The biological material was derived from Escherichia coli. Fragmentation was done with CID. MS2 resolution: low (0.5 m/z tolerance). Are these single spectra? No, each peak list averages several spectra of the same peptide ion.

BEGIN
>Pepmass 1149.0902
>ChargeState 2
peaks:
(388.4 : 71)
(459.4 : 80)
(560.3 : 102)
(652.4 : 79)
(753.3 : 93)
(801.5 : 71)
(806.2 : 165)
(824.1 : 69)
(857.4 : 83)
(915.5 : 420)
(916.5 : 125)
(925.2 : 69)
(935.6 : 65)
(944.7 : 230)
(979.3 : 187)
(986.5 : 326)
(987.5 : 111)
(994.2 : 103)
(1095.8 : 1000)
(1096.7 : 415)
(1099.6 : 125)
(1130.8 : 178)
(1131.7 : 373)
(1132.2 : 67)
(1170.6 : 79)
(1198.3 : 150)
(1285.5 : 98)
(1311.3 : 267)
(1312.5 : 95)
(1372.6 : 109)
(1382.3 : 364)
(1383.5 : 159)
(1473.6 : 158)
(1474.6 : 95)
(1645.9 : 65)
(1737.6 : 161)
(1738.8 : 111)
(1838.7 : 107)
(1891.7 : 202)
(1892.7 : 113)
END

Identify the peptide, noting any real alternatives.
#1 Q[Gln->pyro-Glu]QAVNQTATSDALANQLTALQK (confidence 0.99)

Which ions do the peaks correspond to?
y4 (459.4); y5 (560.3); y7 (801.5); y8 (915.5); y9 (986.5); y10 (1099.6); y11 (1170.6); y12 (1285.5); y13 (1372.6); y14 (1473.6); y16 (1645.9); y18++ (944.7); b6 (652.4); b7 (753.3); b8 (824.1); b9 (925.2); b12 (1198.3); b13 (1311.3); b14 (1382.3); b17 (1737.6); b18 (1838.7); y18-H2O++ (935.6); b8-H2O (806.2); b19-H2O (1891.7); b10-H2O or y19++ (994.2); y8 isotope (916.5); y9 isotope (987.5); b13 isotope (1312.5); b14 isotope (1383.5); y14 isotope (1474.6)